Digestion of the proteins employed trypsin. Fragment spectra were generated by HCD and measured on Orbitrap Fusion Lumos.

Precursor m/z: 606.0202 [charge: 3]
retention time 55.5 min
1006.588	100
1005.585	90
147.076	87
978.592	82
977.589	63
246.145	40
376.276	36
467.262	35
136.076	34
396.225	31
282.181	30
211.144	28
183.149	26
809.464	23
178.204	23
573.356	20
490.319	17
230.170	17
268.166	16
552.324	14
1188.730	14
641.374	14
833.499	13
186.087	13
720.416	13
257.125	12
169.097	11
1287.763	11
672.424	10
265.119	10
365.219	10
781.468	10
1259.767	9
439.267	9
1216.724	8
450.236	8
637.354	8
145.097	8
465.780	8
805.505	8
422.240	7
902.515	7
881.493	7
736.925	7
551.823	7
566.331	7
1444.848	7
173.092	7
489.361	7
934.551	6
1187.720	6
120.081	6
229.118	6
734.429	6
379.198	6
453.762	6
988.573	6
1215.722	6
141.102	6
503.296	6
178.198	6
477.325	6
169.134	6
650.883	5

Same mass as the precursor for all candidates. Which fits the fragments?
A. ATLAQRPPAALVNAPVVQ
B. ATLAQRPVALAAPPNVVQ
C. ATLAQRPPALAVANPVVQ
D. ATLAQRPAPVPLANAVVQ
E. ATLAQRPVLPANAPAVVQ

It's D: ATLAQRPAPVPLANAVVQ.

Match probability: 0.99
What each peak is:
| m/z | ion |
|---|---|
| 145.097 | a2 |
| 147.076 | y1 |
| 173.092 | b2 |
| 229.118 | y2-17 |
| 246.145 | y2 |
| 257.125 | int. ANA |
| 268.166 | b3-18 |
| 282.181 | int. PLA |
| 365.219 | int. PAPV |
| 396.225 | int. PLAN |
| 453.762 | b9^2 |
| 467.262 | b5-18 |
| 503.296 | b10^2 |
| 551.823 | b11^2 |
| 566.331 | int. PLANAV |
| 641.374 | b6 |
| 720.416 | b7-18 |
| 781.468 | a8 |
| 809.464 | b8 |
| 977.589 | a10 |
| 1005.585 | b10 |
| 1006.588 | b10+i |
| 1187.720 | a12 |
| 1215.722 | b12 |
| 1216.724 | b12+i |